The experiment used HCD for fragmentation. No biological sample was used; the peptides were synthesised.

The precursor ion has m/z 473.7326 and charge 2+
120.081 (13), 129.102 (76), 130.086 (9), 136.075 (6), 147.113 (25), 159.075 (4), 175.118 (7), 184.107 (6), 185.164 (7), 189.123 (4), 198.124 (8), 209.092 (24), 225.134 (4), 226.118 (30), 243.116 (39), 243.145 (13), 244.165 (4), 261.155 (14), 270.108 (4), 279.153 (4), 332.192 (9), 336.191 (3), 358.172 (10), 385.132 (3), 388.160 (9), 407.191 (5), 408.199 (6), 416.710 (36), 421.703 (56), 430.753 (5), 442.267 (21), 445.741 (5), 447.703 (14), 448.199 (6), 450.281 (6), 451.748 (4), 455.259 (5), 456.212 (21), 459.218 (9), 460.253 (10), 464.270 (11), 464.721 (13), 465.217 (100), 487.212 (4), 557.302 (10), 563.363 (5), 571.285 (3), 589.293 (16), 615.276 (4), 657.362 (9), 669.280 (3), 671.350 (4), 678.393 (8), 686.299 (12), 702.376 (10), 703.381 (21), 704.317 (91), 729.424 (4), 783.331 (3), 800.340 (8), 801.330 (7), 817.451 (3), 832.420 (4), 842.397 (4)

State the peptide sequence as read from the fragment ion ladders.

The neutral mass is 945.451 Da for the 2+ precursor at m/z 473.7326.

y-ion ladder, read starting at the C-terminus, from H2O plus a proton (19.018):
y1 147.113: +128.095 = K
y2 261.155: +114.042 = N
y3 332.192: +71.037 = A
y4 460.253: +128.061 = Q
y5 589.293: +129.040 = E
y6 704.317: +115.024 = D
y7 832.420: +128.103 = K
Delta mass, final y ion to intact peptide (MH+): 114.04 = N

The b-ion series, read from the N-terminus, with a start of 1.007 (one proton):
b2 243.145: +242.138 = a gap (could be E + L/I, or K + N, in either order)
b3 358.172: +115.027 = D
b4 487.212: +129.040 = E
b5 615.276: +128.064 = Q
b6 686.299: +71.023 = A
b7 800.340: +114.041 = N
End of the b ladder to MH+ - H2O: 128.11 = K

The matched sequence, NKDEQANK, has a theoretical mass of 945.452 Da.

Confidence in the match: very strong, 99%
Annotated peaks:
y1-18	129.102
y1-17	130.086
y1	147.113
b2-18	225.134
b2-17	226.118
b2	243.145
y2	261.155
y3	332.192
b3	358.172
y7-17^2+	408.199
y7^2+	416.710
a4	459.218
y4	460.253
p-18^2+	464.721
p-17^2+	465.217
b4	487.212
y5-18	571.285
y5	589.293
b5	615.276
b6-17	669.280
b6	686.299
y6	704.317
b7-17	783.331
b7	800.340
y7	832.420